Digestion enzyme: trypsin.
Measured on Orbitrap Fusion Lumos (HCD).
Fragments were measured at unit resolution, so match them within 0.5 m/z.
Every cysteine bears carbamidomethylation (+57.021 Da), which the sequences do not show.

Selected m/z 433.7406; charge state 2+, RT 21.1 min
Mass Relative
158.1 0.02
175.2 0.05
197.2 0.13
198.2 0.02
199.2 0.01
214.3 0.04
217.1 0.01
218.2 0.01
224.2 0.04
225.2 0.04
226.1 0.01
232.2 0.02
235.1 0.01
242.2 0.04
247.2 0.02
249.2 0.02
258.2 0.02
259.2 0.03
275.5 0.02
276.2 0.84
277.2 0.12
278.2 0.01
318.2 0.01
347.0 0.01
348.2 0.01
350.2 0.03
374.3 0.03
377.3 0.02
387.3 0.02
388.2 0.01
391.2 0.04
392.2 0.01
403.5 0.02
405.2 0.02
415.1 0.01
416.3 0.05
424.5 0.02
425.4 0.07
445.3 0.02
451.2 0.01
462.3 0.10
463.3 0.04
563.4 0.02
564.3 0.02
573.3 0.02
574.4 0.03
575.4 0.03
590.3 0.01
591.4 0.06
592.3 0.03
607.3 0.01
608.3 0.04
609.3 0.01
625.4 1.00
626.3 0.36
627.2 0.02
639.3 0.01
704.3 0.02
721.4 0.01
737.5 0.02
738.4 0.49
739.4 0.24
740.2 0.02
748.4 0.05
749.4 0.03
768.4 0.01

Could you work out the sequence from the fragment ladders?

A precursor at m/z 433.7406 with charge 2+ means a neutral mass of 865.467 Da.

y series | from C-terminus | start H2O + H+ (19.018):
y1 175.2: +156.2 = R
y2 276.2: +101.0 = T
y3 391.2: +115.0 = D
y4 462.3: +71.1 = A
y5 625.4: +163.1 = Y
y6 738.4: +113.0 = L/I
Subtract the last y ion from the whole peptide (MH+): 128.1 = K/Q

Take a proton (1.007) as the start and read the b series from the N-terminus:
b2 242.2: +241.2 = a gap, perhaps K/Q + L/I
b(n) 591.4: +349.2 = a gap, perhaps W + Y
Last b -> MH+ - H2O (whole peptide): 257.1 = a gap, perhaps A + W, or C(+57.02) + P, or E + K/Q, or R + T

KIYADTR, calculated mass 865.466 Da, is the peptide that was matched. The steps do not tell L from I or K from Q, so the letters chosen there are not shown by the ladders.

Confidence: near certain, 99%
Ions assigned: 175.2 y1 | 214.3 a2 | 224.2 b2-18 | 225.2 b2-17 | 242.2 b2 | 259.2 y2-17 | 276.2 y2 | 391.2 y3 | 392.2 y3 isotope | 462.3 y4 | 463.3 y4 isotope | 574.4 b5-17 | 591.4 b5 | 592.3 b5 isotope | 608.3 y5-17 | 609.3 y5-17 isotope | 625.4 y5 | 626.3 y5 isotope | 738.4 y6 | 739.4 y6 isotope